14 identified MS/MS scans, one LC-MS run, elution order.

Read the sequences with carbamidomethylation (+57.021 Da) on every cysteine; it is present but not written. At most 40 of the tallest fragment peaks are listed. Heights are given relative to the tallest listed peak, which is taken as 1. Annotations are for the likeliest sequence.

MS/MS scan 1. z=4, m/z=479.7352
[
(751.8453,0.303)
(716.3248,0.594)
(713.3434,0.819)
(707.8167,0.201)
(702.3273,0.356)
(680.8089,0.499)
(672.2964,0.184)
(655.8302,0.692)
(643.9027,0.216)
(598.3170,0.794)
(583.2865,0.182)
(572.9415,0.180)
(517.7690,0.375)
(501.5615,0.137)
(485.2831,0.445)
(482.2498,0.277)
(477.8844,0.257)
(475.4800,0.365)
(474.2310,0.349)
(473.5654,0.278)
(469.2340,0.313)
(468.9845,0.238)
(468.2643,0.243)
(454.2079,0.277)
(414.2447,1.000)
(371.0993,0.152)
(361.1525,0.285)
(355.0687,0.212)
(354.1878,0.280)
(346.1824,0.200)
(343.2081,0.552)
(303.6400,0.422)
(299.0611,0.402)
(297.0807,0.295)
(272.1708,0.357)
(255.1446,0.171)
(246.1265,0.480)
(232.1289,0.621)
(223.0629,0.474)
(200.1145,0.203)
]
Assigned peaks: 200.1145 (b1); 246.1265 (b4^2+); 255.1446 (y2-NH3); 272.1708 (y2); 303.6400 (b5^2+); 343.2081 (y3); 354.1878 (b3); 361.1525 (b6^2+); 414.2447 (y4); 454.2079 (b13^3+); 475.4800 (precursor-NH3^4+); 477.8844 (b14^3+); 485.2831 (y5); 501.5615 (b15^3+); 572.9415 (y18^3+); 598.3170 (y13^2+); 655.8302 (y14^2+); 672.2964 (b13-NH3^2+); 680.8089 (b13^2+); 707.8167 (b14-NH3^2+); 713.3434 (y15^2+); 716.3248 (b14^2+); 751.8453 (b15^2+)
Call: (+43.01)-RPGHDDGQRPSGGAAAAPR
Confidence: 0.99

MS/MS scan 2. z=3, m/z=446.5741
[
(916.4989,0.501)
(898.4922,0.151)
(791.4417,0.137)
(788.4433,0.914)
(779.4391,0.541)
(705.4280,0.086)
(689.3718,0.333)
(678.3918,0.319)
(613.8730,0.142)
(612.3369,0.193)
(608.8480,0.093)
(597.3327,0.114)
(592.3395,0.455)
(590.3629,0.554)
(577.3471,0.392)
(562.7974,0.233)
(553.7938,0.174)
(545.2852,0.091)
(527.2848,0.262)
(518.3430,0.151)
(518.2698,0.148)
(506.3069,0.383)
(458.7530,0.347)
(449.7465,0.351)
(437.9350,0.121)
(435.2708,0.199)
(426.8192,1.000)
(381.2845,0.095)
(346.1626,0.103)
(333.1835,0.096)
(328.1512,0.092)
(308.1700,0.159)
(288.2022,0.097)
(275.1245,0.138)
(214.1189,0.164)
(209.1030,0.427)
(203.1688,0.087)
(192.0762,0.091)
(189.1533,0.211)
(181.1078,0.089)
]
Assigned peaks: 181.1078 (internal AH-CO); 209.1030 (internal AH); 214.1189 (b2); 275.1245 (internal HH); 288.2022 (y2); 308.1700 (internal VAH); 346.1626 (internal AHH); 435.2708 (y3); 449.7465 (y8-H2O^2+); 458.7530 (y8^2+); 506.3069 (y4); 527.2848 (y9^2+); 553.7938 (y10-H2O^2+); 562.7974 (y10^2+); 577.3471 (y5); 612.3369 (y11^2+); 678.3918 (y6); 779.4391 (y7); 898.4922 (y8-H2O); 916.4989 (y8)
Call: (+43.01)-AVAHHTTAAFIR
Confidence: 0.99

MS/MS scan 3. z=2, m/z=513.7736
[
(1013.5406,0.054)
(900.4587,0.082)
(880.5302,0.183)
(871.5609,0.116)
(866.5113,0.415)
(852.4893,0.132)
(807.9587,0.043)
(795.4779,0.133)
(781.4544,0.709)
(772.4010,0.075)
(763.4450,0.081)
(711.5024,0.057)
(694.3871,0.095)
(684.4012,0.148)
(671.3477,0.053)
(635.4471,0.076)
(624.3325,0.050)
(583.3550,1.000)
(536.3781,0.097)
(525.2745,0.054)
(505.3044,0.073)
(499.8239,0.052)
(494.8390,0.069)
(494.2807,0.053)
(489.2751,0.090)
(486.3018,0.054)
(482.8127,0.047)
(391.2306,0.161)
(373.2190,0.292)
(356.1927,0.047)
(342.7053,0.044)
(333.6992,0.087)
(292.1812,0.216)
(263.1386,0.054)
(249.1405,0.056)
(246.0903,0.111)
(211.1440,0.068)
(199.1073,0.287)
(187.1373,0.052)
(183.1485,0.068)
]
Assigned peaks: 183.1485 (internal PI-CO); 199.1073 (internal PT); 211.1440 (internal PI); 246.0903 (b2); 292.1812 (y5^2+); 333.6992 (y6-H2O^2+); 342.7053 (y6^2+); 356.1927 (y3-NH3); 373.2190 (y3); 391.2306 (y7^2+); 486.3018 (y4); 583.3550 (y5); 684.4012 (y6); 763.4450 (y7-H2O); 781.4544 (y7); 852.4893 (y8)
Call: (+43.01)-MAPTPIPTR
Confidence: 0.99

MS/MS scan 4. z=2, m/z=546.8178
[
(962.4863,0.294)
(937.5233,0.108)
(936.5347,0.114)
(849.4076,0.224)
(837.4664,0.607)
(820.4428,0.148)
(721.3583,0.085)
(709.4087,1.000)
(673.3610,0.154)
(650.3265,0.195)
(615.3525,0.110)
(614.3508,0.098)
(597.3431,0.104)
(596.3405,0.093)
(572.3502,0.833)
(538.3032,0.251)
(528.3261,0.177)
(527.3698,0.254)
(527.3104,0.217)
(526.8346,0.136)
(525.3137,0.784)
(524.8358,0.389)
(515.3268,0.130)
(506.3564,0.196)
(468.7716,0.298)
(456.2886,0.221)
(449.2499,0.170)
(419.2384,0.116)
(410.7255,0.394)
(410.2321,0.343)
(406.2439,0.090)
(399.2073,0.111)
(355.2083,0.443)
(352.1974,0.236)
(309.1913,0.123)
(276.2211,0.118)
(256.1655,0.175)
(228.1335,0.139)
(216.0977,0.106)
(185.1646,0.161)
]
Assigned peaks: 228.1335 (internal VQ); 256.1655 (b2); 355.2083 (y6^2+); 410.7255 (y7-NH3^2+); 419.2384 (y7^2+); 468.7716 (y8^2+); 515.3268 (y4); 538.3032 (precursor-NH3^2+); 572.3502 (y5); 709.4087 (y6); 820.4428 (y7-NH3); 837.4664 (y7); 936.5347 (y8)
Call: (+43.01)-LVQHGLQVR
Confidence: 0.99

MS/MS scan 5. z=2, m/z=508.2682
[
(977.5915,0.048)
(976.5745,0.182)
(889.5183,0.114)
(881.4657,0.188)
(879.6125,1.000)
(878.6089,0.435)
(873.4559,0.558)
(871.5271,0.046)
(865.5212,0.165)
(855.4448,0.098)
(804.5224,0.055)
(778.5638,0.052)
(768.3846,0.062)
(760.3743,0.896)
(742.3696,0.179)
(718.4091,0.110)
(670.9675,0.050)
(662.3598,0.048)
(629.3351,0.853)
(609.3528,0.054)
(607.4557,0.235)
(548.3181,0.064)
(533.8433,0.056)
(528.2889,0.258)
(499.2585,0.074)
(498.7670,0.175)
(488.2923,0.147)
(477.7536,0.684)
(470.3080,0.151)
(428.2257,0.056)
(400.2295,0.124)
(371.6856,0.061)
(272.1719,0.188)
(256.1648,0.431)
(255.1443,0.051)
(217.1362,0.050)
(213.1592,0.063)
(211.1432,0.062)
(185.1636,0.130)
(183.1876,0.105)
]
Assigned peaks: 255.1443 (y2-NH3); 256.1648 (b2); 272.1719 (y2); 371.6856 (y6-H2O^2+); 400.2295 (y3); 428.2257 (y7-H2O^2+); 528.2889 (y4); 629.3351 (y5); 742.3696 (y6-H2O); 760.3743 (y6); 855.4448 (y7-H2O); 873.4559 (y7)
Call: (+43.01)-VLMTQQPR
Confidence: 0.99

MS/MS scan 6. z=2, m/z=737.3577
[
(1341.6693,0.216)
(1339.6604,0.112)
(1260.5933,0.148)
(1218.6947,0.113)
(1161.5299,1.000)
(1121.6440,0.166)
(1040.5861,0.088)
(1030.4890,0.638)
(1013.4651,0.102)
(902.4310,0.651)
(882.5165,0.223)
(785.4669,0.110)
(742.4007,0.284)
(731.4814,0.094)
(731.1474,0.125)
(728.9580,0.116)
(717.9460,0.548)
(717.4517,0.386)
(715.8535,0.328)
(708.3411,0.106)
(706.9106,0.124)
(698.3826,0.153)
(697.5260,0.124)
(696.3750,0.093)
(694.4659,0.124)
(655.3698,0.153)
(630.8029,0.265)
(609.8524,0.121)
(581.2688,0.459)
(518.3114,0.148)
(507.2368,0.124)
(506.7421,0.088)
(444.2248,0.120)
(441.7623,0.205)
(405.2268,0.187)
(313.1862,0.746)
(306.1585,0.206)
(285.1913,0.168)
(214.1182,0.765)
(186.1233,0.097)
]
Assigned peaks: 186.1233 (a2); 214.1182 (b2); 285.1913 (a3); 306.1585 (y2); 313.1862 (b3); 405.2268 (y3); 444.2248 (b4); 506.7421 (y8-H2O^2+); 507.2368 (y8-NH3^2+); 518.3114 (y4); 581.2688 (y9^2+); 630.8029 (y10^2+); 655.3698 (y5); 742.4007 (y6); 902.4310 (y7); 1013.4651 (y8-NH3); 1030.4890 (y8); 1161.5299 (y9); 1260.5933 (y10)
Call: (+43.01)-GLVMQCSHLVMR
Confidence: 0.99

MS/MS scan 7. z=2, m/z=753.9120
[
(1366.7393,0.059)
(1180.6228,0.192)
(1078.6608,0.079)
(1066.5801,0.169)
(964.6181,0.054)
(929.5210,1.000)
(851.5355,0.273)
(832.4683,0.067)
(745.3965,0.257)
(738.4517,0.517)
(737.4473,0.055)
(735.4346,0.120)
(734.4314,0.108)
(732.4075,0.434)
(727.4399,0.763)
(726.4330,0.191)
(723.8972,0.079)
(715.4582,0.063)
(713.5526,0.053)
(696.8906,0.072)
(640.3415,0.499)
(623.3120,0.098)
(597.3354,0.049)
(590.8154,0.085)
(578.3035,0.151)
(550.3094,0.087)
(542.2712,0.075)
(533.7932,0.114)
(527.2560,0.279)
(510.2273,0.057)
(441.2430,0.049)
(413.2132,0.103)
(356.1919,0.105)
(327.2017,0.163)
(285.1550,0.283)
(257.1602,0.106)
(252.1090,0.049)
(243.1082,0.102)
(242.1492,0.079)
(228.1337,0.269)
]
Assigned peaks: 228.1337 (b2); 252.1090 (internal NH); 327.2017 (b3); 441.2430 (b4); 533.7932 (y10^2+); 550.3094 (a5); 578.3035 (b5); 590.8154 (y11^2+); 696.8906 (y13^2+); 745.3965 (precursor-NH3^2+); 832.4683 (y8); 929.5210 (y9); 1066.5801 (y10); 1180.6228 (y11)
Call: (+43.01)-AIVNHPSAALMALR
Confidence: 0.90

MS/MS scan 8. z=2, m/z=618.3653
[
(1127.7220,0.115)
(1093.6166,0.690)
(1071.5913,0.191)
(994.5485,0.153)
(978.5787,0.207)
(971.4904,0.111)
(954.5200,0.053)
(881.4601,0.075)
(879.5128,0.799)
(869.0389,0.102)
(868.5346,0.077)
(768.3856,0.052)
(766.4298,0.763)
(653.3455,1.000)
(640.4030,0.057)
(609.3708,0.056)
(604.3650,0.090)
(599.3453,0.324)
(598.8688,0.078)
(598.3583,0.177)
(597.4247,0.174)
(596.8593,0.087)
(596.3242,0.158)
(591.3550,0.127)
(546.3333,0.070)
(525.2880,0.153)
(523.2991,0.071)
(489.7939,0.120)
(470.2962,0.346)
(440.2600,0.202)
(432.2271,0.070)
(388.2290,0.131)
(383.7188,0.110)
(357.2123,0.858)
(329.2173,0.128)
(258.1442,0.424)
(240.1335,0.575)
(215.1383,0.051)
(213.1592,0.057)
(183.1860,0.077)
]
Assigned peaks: 213.1592 (internal LV); 240.1335 (b2-H2O); 258.1442 (b2); 329.2173 (a3); 357.2123 (b3); 383.7188 (y8^2+); 388.2290 (y4); 440.2600 (y9^2+); 470.2962 (b4); 489.7939 (y10^2+); 525.2880 (y5); 546.3333 (y11^2+); 596.3242 (y6); 640.4030 (b6); 653.3455 (y7); 766.4298 (y8); 879.5128 (y9); 978.5787 (y10)
Call: (+43.01)-TLVLLGAHGVGR
Confidence: 0.99

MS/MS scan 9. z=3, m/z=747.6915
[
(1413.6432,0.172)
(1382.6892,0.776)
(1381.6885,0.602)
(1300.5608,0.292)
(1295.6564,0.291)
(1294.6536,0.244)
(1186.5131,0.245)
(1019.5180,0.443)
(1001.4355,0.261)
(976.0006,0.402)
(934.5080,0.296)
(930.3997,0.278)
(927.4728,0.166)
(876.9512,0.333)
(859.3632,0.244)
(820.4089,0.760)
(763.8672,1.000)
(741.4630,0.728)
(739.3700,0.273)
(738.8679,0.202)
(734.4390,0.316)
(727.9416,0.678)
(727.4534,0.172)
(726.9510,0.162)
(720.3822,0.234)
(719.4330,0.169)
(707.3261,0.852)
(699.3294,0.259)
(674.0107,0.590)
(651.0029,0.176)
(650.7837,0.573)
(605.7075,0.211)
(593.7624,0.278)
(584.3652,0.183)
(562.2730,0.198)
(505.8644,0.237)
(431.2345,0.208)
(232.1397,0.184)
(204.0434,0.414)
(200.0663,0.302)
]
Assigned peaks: 204.0434 (b1); 232.1397 (y2); 431.2345 (y4); 562.2730 (y5); 593.7624 (y11^2+); 650.7837 (y12^2+); 651.0029 (y18^3+); 699.3294 (y6); 707.3261 (y13^2+); 763.8672 (y14^2+); 820.4089 (y15^2+); 859.3632 (y7); 876.9512 (y16^2+); 927.4728 (y17^2+); 930.3997 (y8); 976.0006 (y18^2+); 1001.4355 (y9); 1019.5180 (y19^2+); 1186.5131 (y11); 1294.6536 (b12-NH3); 1295.6564 (b12-NH3 13C); 1300.5608 (y12); 1413.6432 (y13)
Call: (+43.01)-CSPTLLLLNGQAACHMAQGR
Confidence: 0.99

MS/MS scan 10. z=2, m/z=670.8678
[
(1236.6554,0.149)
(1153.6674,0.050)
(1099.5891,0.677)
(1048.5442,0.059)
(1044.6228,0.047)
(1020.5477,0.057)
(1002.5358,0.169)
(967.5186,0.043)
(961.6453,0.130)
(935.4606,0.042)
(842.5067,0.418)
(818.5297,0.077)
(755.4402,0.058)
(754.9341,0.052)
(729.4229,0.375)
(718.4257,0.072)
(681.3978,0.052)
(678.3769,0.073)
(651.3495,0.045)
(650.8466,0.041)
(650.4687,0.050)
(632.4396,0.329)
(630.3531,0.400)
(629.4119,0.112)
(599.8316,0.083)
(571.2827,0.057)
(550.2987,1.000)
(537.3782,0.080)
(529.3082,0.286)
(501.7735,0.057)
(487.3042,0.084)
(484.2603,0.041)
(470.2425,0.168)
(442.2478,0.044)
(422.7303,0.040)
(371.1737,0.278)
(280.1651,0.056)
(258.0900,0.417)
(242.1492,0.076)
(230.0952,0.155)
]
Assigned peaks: 230.0952 (internal PC-CO); 242.1492 (b2); 258.0900 (internal PC); 371.1737 (internal PCL); 470.2425 (internal VPCL); 501.7735 (y9^2+); 529.3082 (y5); 550.2987 (y10^2+); 599.8316 (y11^2+); 630.3531 (y6); 729.4229 (y7); 842.5067 (y8); 1002.5358 (y9); 1099.5891 (y10)
Call: (+43.01)-VVPCLVTPVTGR
Confidence: 0.99

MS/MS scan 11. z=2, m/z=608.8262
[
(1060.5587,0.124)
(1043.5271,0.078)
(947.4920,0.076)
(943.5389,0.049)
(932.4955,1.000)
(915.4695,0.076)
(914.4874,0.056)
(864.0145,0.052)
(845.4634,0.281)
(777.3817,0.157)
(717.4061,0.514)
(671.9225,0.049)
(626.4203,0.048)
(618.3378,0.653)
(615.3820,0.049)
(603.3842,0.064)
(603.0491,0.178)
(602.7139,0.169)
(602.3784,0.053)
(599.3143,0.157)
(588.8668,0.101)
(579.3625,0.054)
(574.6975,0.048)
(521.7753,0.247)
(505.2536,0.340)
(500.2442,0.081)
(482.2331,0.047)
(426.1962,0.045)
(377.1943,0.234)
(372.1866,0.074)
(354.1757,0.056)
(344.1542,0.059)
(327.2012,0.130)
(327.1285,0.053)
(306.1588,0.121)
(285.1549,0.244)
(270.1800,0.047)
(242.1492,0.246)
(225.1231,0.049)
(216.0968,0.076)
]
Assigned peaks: 216.0968 (internal QS); 242.1492 (internal LQ); 285.1549 (b2); 306.1588 (y2); 344.1542 (internal QSQ); 354.1757 (b3-H2O); 372.1866 (b3); 377.1943 (y3); 482.2331 (b4-H2O); 500.2442 (b4); 505.2536 (y4); 521.7753 (y9-H2O^2+); 599.3143 (b5); 618.3378 (y5); 717.4061 (y6); 845.4634 (y7); 914.4874 (y8-H2O); 915.4695 (y8-NH3); 932.4955 (y8); 1043.5271 (y9-NH3); 1060.5587 (y9)
Call: (+43.01)-LQSQVLQAMR
Confidence: 0.99

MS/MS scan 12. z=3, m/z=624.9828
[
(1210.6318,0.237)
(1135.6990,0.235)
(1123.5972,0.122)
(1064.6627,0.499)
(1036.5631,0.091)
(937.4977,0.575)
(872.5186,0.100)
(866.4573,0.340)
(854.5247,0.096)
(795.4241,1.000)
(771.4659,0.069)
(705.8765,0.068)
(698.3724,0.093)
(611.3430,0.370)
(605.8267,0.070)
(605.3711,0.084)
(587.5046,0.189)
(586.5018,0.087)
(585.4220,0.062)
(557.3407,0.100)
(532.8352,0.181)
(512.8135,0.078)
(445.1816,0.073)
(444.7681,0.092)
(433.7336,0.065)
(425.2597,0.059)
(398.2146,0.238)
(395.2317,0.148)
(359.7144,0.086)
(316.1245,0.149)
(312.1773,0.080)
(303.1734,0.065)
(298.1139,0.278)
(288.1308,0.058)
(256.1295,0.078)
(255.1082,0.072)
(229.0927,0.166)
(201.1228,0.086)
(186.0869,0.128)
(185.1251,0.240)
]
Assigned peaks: 201.1228 (internal TV); 229.0927 (b2); 256.1295 (internal APS); 288.1308 (a3); 298.1139 (b3-H2O); 312.1773 (y2); 316.1245 (b3); 398.2146 (y6^2+); 425.2597 (y3); 433.7336 (y7^2+); 445.1816 (b4-H2O); 611.3430 (y4); 698.3724 (y5); 705.8765 (y13^2+); 795.4241 (y6); 866.4573 (y7); 937.4977 (y8); 1036.5631 (y9); 1123.5972 (y10); 1210.6318 (y11)
Call: (+43.01)-ANSFTVSSVAAPSWLHR
Confidence: 0.99

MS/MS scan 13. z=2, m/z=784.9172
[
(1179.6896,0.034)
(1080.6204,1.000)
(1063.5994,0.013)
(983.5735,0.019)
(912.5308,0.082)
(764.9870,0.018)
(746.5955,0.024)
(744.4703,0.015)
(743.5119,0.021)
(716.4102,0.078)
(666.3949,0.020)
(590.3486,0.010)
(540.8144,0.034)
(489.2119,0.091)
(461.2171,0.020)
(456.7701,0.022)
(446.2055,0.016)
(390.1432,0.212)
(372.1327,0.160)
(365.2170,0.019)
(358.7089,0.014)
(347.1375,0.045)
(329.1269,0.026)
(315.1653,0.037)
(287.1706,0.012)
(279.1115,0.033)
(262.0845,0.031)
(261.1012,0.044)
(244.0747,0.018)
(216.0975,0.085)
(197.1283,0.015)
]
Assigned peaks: 197.1283 (internal VP); 216.0975 (internal SQ); 244.0747 (b2-H2O); 262.0845 (b2); 315.1653 (internal SQV); 365.2170 (internal VPAP); 372.1327 (b3-H2O); 390.1432 (b3); 456.7701 (y8^2+); 461.2171 (a4); 489.2119 (b4); 540.8144 (y10^2+); 590.3486 (y11^2+); 716.4102 (y6); 912.5308 (y8); 983.5735 (y9); 1063.5994 (y10-NH3); 1080.6204 (y10); 1179.6896 (y11)
Call: (+43.01)-MSQVPAPVPLMSLR
Confidence: 0.90

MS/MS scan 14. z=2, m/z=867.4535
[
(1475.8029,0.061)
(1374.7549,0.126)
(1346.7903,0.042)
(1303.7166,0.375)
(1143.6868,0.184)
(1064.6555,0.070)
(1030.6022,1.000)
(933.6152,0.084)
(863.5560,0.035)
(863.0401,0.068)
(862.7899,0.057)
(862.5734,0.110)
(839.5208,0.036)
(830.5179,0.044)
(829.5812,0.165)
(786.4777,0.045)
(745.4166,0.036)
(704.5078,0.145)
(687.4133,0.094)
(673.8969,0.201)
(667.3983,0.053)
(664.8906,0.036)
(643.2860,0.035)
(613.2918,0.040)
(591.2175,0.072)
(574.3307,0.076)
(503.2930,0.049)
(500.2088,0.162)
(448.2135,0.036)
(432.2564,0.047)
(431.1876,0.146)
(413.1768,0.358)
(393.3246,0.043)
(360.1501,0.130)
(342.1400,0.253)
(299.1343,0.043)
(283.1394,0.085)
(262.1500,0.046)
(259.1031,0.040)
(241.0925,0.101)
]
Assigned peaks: 241.0925 (b2-H2O); 259.1031 (b2); 262.1500 (y2); 342.1400 (b3-H2O); 360.1501 (b3); 413.1768 (b4-H2O); 431.1876 (b4); 432.2564 (y4); 503.2930 (y5); 574.3307 (y6); 591.2175 (b5); 687.4133 (y7); 786.4777 (y8); 1030.6022 (y10); 1143.6868 (y11); 1303.7166 (y12); 1374.7549 (y13); 1475.8029 (y14)
Call: (+43.01)-SQTACLPFVLAAAVSR
Confidence: 0.99

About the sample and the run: Organism(s): Homo sapiens. The sample: strain: BT-474; material: cultured breast cancer cells; extract: full proteome, hydrophilic strong anion exchange fractionation; fraction: 1. The peptides result from digestion with trypsin. How were the ions fragmented? By HCD.